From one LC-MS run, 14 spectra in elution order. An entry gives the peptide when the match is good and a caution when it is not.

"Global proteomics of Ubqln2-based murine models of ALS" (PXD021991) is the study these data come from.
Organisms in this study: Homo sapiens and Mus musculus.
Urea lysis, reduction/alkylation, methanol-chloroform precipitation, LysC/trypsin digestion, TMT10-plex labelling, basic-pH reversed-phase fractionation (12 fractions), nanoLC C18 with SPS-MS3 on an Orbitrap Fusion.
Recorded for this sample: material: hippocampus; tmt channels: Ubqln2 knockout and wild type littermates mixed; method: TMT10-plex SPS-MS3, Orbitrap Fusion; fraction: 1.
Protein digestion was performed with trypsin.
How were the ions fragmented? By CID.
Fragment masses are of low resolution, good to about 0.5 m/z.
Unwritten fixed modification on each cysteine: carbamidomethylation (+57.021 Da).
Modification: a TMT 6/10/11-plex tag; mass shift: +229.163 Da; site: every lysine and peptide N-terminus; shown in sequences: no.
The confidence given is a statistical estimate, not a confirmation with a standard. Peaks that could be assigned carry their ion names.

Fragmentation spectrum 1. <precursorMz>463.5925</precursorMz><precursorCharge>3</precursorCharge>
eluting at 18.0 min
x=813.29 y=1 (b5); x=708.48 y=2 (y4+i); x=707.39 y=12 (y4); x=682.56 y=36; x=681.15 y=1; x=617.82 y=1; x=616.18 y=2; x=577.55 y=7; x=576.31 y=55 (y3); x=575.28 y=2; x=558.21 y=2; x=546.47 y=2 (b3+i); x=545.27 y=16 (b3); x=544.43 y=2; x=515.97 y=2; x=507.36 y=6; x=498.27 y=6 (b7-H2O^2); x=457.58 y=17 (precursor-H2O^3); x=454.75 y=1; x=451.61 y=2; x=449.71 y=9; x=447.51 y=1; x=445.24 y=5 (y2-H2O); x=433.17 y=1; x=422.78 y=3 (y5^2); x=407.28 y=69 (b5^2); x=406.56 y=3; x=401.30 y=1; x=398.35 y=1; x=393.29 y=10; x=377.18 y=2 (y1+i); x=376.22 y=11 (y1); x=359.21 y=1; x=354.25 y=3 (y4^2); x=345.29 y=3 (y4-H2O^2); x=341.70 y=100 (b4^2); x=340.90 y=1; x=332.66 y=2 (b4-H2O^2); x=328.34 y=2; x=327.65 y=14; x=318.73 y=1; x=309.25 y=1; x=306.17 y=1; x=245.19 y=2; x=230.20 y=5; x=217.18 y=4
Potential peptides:
1. EGEHMLSK (prob. 0.99)
Precursor neutral mass: 1387.756 Da

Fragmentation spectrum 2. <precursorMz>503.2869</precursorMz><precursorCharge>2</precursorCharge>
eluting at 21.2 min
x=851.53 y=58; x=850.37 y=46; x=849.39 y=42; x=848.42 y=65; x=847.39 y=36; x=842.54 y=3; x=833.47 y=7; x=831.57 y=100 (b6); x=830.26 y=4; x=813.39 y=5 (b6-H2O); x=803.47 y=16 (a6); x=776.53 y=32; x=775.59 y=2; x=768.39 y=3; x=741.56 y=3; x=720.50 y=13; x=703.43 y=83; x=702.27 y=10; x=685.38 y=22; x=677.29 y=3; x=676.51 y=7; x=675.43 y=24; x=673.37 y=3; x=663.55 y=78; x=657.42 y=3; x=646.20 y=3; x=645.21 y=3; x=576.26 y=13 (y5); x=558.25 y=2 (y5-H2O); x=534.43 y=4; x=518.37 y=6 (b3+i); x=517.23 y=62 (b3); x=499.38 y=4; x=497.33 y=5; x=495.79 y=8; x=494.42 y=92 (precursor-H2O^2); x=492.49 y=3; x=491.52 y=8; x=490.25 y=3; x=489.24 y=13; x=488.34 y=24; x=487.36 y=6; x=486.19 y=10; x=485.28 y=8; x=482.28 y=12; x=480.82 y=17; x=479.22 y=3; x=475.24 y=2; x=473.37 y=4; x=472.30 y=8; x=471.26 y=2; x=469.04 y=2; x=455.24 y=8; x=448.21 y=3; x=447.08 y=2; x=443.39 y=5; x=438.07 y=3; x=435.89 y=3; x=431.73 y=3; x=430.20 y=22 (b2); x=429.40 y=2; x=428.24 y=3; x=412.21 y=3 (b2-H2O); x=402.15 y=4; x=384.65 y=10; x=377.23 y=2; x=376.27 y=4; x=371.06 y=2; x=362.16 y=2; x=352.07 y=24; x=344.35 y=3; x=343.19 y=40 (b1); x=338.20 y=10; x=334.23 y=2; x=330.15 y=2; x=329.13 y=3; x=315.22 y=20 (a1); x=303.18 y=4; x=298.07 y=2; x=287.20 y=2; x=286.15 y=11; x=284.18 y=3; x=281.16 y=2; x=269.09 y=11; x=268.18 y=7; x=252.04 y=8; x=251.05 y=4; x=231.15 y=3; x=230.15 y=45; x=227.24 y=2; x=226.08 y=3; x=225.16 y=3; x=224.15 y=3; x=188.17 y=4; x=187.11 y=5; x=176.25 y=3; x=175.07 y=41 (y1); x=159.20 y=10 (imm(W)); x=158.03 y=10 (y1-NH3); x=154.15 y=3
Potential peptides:
1. LSSGAWR (prob. 0.90)
Organism: Mus musculus
Precursor neutral mass: 1004.559 Da

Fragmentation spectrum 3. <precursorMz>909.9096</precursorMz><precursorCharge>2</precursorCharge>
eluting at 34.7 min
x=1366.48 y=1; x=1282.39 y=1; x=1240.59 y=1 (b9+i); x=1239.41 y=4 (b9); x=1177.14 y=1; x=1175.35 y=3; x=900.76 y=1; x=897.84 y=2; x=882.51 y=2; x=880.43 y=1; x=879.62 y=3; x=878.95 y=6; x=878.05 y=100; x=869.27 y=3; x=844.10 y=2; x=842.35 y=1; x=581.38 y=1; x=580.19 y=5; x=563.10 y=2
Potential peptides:
1. M[Oxidation]CAALNSMDQYGGR (prob. 0.30)
2. MCAALNSM[Oxidation]DQYGGR (prob. 0.25)
Precursor neutral mass: 1817.805 Da

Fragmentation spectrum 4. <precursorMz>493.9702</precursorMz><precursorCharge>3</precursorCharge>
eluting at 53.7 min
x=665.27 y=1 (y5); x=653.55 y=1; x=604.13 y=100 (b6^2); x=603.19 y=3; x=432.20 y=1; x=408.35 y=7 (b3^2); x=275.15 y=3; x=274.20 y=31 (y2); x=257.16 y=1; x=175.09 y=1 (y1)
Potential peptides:
1. KIDLYDVR (prob. 0.90)
Precursor neutral mass: 1478.889 Da

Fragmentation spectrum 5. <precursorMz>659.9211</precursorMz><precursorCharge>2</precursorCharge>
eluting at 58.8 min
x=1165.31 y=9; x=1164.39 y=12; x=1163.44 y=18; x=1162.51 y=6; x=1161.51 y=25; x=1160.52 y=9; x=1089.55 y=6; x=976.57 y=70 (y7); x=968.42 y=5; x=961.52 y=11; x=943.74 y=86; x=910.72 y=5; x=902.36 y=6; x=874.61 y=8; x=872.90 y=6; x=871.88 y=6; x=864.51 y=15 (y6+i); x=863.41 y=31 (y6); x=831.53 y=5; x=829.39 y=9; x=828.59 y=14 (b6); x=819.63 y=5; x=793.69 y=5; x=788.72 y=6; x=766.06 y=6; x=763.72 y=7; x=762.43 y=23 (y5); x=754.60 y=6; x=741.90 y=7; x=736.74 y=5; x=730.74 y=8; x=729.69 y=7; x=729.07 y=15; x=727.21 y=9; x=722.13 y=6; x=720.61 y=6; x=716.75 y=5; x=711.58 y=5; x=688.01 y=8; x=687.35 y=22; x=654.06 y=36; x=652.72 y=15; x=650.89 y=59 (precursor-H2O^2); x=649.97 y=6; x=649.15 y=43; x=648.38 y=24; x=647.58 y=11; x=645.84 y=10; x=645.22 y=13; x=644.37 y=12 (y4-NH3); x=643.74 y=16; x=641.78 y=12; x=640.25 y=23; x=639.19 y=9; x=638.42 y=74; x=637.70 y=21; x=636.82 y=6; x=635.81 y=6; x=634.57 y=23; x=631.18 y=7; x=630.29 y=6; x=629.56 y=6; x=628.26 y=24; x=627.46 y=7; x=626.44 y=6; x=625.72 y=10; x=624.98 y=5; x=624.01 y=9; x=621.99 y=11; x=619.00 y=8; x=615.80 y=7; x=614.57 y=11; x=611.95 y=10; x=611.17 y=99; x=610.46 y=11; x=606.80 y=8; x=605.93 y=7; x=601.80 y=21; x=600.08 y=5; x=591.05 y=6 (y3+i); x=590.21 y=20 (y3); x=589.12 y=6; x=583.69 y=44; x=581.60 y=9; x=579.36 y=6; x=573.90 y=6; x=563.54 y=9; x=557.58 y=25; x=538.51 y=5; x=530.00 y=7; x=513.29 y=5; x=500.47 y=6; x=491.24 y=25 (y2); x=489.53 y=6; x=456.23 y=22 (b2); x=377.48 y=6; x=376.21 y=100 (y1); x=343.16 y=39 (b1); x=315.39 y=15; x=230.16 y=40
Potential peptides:
1. IITTAVDK (prob. 0.95)
Precursor neutral mass: 1317.828 Da

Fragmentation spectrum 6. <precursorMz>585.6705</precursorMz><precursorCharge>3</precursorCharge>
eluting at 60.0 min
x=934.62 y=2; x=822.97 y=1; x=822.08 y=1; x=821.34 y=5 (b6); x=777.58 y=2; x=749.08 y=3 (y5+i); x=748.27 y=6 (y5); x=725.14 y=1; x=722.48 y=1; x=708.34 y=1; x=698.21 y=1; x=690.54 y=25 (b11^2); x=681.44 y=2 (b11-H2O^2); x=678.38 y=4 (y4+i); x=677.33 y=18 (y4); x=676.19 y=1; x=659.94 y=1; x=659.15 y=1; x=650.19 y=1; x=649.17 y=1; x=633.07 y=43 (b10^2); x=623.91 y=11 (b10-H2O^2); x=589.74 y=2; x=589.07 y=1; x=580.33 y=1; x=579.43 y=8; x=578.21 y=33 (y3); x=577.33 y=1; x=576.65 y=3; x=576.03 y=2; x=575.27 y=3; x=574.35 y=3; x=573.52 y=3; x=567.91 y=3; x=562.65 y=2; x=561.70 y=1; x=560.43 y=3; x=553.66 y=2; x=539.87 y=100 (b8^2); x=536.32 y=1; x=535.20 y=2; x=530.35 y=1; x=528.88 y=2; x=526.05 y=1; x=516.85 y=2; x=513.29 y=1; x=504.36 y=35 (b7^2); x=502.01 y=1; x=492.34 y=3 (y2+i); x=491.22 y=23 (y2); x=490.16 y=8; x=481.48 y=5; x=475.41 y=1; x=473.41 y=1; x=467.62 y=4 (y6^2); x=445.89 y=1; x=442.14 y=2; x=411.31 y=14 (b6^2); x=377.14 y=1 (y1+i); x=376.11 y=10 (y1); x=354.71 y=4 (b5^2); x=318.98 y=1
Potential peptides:
1. GHNVALWAVSDK (prob. 0.99)
Organism: Mus musculus
Precursor neutral mass: 1753.990 Da

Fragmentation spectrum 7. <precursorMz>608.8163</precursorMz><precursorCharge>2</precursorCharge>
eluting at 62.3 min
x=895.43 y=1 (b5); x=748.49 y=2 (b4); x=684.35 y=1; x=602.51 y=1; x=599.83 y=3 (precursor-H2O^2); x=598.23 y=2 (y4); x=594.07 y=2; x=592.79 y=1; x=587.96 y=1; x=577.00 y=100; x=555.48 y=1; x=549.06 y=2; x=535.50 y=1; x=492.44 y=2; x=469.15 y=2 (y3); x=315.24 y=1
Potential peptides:
1. IM[Oxidation]EEFFR (prob. 0.75)
2. LM[Oxidation]EEFFR (prob. 0.15)
Precursor neutral mass: 1215.618 Da

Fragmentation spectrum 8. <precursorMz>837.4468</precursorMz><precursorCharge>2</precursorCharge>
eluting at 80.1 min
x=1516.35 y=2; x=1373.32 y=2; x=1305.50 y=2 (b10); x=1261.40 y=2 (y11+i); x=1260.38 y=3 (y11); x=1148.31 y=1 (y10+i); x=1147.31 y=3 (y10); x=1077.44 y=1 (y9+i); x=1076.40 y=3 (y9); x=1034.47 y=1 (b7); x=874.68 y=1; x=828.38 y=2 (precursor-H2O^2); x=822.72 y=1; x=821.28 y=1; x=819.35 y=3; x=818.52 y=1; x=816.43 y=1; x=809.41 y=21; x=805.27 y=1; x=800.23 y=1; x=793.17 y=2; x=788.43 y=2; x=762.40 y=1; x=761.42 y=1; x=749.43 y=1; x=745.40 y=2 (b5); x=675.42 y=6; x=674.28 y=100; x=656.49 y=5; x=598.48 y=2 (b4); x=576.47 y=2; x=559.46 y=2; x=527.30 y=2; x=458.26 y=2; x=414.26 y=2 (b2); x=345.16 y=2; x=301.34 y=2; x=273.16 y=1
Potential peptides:
1. AILAFECSPSPPR (prob. 0.90)
Precursor neutral mass: 1672.879 Da

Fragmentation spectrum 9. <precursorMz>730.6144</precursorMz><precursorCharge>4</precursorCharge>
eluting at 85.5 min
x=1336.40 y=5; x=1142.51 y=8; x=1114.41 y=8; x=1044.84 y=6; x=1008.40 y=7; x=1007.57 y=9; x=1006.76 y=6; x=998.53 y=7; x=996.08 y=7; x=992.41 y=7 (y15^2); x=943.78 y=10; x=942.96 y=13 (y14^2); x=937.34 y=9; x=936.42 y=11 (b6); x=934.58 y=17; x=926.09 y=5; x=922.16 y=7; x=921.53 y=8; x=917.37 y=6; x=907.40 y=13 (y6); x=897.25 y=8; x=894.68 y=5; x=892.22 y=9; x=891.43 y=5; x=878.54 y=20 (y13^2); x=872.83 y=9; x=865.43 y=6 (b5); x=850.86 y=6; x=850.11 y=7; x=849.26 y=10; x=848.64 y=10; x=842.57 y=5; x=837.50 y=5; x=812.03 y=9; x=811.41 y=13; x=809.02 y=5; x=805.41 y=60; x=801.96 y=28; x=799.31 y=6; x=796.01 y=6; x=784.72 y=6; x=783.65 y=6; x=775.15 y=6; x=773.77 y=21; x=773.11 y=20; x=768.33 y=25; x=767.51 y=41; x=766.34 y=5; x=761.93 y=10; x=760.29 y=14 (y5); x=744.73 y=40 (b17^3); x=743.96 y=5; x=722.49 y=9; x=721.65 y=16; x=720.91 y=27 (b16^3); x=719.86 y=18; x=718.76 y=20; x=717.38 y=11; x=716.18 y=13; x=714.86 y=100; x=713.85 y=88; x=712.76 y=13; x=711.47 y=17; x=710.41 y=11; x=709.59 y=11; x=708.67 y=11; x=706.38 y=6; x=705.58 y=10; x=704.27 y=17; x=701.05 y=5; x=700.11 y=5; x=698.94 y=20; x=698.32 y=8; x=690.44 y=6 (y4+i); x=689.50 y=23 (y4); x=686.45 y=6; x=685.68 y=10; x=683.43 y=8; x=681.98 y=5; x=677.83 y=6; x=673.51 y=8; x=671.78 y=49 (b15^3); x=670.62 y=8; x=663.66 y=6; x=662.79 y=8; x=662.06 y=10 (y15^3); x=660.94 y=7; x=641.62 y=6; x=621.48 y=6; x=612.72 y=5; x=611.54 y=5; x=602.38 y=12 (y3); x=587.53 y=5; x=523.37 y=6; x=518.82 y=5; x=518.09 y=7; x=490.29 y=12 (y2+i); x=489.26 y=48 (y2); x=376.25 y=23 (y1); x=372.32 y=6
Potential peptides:
1. DIEYDAVEGDQHNCHFASILK (prob. 0.99)
Organism: Mus musculus
Precursor neutral mass: 2918.428 Da

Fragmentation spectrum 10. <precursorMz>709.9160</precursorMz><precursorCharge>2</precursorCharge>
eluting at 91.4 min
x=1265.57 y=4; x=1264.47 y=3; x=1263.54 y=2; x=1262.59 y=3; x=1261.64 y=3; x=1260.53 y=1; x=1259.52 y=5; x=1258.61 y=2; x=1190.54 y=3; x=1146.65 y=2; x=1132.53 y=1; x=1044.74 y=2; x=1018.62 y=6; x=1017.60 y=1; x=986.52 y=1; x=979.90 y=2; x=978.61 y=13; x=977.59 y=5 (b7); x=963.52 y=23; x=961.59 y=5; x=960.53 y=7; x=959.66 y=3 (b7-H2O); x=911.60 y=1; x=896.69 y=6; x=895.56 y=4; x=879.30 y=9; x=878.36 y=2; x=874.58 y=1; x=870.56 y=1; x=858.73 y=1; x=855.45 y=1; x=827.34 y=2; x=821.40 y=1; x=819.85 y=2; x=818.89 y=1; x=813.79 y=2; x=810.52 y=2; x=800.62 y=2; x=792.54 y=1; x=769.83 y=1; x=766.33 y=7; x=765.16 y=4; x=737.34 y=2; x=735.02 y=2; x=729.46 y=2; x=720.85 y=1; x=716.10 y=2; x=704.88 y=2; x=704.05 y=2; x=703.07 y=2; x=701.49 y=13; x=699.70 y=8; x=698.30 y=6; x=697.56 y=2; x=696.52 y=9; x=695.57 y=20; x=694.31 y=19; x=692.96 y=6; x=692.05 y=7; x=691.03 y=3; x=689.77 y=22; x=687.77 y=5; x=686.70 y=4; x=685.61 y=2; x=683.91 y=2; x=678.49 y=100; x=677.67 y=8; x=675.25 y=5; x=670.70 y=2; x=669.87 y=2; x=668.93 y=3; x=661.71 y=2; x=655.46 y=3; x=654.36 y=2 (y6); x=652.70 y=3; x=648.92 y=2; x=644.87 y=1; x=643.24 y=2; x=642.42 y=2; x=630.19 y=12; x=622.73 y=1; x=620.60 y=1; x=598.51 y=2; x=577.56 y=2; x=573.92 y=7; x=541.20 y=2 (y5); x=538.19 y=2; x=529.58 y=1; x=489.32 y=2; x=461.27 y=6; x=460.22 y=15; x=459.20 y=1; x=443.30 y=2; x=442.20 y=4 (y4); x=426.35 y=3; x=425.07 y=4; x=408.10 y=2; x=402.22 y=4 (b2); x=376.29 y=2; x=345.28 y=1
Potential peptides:
1. GDYSLLVPGLR (prob. 0.90)
Organism: Mus musculus
Precursor neutral mass: 1417.817 Da

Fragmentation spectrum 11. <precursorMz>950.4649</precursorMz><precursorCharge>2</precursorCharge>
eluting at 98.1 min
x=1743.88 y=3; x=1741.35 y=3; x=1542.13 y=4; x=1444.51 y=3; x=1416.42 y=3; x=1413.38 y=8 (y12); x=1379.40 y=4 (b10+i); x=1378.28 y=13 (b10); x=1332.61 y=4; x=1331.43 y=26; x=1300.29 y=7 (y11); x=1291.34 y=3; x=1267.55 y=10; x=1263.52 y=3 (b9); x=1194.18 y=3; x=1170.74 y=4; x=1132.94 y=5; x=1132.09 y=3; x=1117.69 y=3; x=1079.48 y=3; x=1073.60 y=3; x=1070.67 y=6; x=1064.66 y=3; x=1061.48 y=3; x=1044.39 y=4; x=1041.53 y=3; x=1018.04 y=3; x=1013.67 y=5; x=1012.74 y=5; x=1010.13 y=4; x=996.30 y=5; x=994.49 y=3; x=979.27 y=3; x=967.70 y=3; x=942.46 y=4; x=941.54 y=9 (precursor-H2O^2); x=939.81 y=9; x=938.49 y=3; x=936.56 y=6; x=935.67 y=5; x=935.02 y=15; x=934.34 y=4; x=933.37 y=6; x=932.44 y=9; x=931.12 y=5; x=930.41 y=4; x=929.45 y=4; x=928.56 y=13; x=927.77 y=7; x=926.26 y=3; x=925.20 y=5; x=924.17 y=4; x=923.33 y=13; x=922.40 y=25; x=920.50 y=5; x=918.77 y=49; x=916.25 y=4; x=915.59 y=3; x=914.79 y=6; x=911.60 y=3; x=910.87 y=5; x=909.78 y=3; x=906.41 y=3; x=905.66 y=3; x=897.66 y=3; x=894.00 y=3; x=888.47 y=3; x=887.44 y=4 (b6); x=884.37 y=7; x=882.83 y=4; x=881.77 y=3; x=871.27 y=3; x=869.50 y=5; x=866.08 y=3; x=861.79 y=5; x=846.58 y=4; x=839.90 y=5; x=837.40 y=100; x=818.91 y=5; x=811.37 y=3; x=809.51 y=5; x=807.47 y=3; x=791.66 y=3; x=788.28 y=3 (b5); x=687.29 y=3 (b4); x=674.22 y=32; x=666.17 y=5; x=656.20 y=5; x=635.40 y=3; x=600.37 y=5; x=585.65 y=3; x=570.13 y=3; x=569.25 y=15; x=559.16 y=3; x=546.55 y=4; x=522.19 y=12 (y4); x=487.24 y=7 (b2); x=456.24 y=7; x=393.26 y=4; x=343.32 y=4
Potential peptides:
1. QELSTVNMMDEFAR (prob. 0.90)
Precursor neutral mass: 1898.915 Da

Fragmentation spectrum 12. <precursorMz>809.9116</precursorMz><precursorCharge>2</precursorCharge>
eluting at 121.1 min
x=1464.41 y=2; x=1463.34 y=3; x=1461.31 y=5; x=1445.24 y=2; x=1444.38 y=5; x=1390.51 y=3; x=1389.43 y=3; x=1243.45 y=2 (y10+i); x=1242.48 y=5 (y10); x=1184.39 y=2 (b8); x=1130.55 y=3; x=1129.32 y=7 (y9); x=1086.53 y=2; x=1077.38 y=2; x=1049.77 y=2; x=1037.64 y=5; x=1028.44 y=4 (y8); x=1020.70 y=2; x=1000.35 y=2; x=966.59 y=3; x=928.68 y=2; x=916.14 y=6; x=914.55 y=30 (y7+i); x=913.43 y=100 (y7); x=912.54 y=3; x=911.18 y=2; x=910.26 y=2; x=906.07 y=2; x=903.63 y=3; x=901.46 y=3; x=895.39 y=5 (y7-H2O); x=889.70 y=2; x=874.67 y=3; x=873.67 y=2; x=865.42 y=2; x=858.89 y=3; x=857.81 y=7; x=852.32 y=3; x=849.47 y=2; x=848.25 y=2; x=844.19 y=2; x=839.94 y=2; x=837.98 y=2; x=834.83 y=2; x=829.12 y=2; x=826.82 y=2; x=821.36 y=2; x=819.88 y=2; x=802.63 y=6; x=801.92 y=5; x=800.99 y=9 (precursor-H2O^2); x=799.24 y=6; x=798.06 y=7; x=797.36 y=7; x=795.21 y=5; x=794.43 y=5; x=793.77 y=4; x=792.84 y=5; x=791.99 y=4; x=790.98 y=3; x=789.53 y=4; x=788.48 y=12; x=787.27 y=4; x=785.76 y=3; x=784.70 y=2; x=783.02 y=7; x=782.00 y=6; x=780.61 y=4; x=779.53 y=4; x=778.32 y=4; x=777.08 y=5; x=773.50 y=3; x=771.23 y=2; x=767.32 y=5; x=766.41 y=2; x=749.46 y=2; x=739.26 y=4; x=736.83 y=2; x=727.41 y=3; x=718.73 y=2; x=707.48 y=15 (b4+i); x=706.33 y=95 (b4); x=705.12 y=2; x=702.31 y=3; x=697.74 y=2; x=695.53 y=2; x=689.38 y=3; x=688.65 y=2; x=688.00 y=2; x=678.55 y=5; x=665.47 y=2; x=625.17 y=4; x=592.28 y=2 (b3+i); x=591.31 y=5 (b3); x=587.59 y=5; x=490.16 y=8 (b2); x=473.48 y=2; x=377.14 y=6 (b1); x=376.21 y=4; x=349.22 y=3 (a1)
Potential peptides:
1. FITDPAYFMER (prob. 0.99)
Organism: Mus musculus
Precursor neutral mass: 1617.809 Da

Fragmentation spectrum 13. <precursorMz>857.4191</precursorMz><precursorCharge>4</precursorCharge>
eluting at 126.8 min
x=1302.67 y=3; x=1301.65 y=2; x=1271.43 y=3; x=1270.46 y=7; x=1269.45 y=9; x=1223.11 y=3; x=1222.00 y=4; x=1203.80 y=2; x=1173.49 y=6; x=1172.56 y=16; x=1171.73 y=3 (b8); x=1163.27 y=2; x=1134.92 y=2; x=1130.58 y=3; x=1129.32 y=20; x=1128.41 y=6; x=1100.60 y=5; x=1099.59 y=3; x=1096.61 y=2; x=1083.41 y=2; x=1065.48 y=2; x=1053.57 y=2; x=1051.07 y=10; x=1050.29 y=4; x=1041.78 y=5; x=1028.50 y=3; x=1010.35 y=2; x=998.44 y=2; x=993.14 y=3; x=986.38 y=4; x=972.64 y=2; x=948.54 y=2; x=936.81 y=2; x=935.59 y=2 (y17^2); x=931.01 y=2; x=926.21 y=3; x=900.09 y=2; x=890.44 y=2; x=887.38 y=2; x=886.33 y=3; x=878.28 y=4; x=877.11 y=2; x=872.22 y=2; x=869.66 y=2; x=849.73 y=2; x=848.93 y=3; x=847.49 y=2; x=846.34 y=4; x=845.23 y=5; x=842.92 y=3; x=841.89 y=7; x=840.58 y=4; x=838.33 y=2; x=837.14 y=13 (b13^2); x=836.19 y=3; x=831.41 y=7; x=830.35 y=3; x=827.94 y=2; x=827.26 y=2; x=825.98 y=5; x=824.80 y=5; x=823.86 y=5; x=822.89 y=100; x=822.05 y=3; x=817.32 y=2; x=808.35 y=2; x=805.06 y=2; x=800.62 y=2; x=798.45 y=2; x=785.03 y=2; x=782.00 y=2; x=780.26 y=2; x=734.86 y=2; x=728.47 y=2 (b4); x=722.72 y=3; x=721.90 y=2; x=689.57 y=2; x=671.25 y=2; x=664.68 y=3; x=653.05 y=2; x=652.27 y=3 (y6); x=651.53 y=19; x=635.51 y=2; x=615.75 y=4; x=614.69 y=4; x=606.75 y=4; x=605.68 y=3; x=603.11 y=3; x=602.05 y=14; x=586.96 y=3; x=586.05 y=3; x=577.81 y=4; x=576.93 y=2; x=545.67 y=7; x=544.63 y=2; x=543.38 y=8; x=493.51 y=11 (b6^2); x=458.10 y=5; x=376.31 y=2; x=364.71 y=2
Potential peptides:
1. DHVFWAVSGVDDDPNLVHVEAQDLSGGYR (prob. 0.98)
Organism: Mus musculus
Precursor neutral mass: 3425.647 Da

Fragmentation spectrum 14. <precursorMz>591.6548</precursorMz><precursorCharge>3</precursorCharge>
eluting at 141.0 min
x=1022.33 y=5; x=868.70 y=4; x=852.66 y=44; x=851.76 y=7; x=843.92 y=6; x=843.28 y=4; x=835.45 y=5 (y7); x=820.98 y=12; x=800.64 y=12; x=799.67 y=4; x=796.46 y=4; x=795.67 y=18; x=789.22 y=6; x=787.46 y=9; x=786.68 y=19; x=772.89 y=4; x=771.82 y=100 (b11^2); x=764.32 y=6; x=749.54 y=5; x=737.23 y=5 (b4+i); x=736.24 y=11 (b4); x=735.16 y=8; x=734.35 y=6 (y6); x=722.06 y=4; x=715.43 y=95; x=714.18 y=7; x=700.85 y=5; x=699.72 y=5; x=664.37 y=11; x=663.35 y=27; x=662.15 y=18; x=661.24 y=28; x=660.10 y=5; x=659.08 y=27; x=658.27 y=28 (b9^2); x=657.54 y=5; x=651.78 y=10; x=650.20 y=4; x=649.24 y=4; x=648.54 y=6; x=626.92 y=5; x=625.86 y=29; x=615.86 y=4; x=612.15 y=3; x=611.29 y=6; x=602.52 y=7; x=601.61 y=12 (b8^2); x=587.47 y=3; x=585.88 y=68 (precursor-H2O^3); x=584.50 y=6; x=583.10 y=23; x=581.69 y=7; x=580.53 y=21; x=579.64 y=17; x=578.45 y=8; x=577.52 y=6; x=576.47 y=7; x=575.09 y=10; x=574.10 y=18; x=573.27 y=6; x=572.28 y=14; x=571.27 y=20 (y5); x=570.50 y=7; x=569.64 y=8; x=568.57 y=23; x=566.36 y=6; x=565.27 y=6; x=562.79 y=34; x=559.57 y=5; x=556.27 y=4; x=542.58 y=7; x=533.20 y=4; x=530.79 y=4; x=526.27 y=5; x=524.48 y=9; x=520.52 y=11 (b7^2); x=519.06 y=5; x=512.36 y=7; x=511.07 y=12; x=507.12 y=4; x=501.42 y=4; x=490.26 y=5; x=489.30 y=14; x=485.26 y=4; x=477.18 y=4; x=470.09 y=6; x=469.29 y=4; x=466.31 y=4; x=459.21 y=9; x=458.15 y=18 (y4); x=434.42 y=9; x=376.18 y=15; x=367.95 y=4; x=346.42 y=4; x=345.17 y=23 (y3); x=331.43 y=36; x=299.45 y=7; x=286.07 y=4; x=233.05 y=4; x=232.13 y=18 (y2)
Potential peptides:
1. YDEVMATYILLGR (prob. 0.90)
Precursor neutral mass: 1771.943 Da